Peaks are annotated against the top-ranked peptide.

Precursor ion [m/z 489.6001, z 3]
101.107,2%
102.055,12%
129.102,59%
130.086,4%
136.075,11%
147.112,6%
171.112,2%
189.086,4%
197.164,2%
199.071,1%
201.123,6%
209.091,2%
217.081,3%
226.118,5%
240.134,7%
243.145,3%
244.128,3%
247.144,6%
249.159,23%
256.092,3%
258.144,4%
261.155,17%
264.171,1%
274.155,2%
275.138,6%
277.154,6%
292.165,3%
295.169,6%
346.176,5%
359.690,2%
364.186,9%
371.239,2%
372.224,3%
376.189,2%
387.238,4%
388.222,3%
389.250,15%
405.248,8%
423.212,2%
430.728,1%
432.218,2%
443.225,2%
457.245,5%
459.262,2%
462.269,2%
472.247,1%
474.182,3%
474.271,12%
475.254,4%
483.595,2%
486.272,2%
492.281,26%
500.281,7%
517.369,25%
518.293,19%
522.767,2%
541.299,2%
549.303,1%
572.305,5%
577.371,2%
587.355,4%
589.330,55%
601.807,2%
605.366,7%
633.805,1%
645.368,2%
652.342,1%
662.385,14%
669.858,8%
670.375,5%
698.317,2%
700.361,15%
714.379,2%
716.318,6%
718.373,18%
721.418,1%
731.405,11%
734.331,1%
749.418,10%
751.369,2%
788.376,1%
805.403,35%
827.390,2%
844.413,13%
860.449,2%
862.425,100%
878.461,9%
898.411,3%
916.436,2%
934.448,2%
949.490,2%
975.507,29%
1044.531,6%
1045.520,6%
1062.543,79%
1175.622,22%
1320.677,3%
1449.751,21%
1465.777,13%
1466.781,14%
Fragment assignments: y(1) +K at 147.112; y(2) +N at 261.155; y(3) +K at 389.250; y(4) +E at 518.293; y(5) +A at 589.330; y(5)²⁺ at 295.169; y(6) +E at 718.373; y(6)²⁺ at 359.690; y(7) +S at 805.403; y(8) +G at 862.425; y(9) +I at 975.507; y(10) +S at 1062.543; y(11) +I at 1175.622; b(2) +KY at 292.165; b(3) +I at 405.248; b(4) +S at 492.281; b(5) +I at 605.366; b(6) +G at 662.385; b(7) +S at 749.418; b(8) +E at 878.461; b(9) +A at 949.490; b(9)²⁺ at 475.254; b(12) +EKN at 1320.677; y(1)-H2O at 129.102; y(1)-NH3 at 130.086; y(2)-H2O at 243.145; y(2)-NH3 at 244.128; y(3)-H2O at 371.239; y(3)-NH3 at 372.224; y(4)-H2O at 500.281; y(5)-NH3 at 572.305; y(6)-H2O at 700.361; y(7)-NH3 at 788.376; y(8)-H2O at 844.413; y(10)-H2O at 1044.531; y(10)-NH3 at 1045.520; y(10)-H2O²⁺ at 522.767; b(2)-H2O at 274.155; b(2)-NH3 at 275.138; b(3)-H2O at 387.238; b(3)-NH3 at 388.222; b(4)-H2O at 474.271; b(5)-H2O at 587.355; b(7)-H2O at 731.405; b(8)-H2O at 860.449; b(8)-H2O²⁺ at 430.728; a(1) at 101.107; a(2) at 264.171; a(5) at 577.371; a(7) at 721.418; precursor-H2O³⁺ at 483.595; precursor at 1466.781; internal-IG at 171.112; internal-SE-CO at 189.086; internal-SE-H2O at 199.071; internal-IS at 201.123; internal-SE at 217.081; internal-EK-H2O at 240.134; internal-YI-CO at 249.159; internal-EK at 258.144; internal-YI at 277.154; internal-YIS-H2O at 346.176; internal-YIS at 364.186; internal-AEKN at 443.225; imm(E) at 102.055; imm(Y) at 136.075
Peptide call: KYISIGSEAEKNK (near certain, 99%)
Modifications: none; Formula: C64H107N17O22; Matched intensity: 85%; Cleavages seen: 11 of 12; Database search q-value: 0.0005; From protein: Leucyl-cystinyl aminopeptidase (LNPEP, Q9UIQ6); Position in protein: 880-892; Residues whose order the peaks leave open: K1-Y2

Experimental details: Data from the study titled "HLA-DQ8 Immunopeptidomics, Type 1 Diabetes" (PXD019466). Taxon: Homo sapiens. Sample details: material: B lymphoblastoid cells (EBV-transformed), HLA-DQ8 immunopurified peptides; extract: anti-HLA-DQ immunoaffinity, acid elution. There was no protease digestion in this experiment. Measured on Orbitrap Fusion.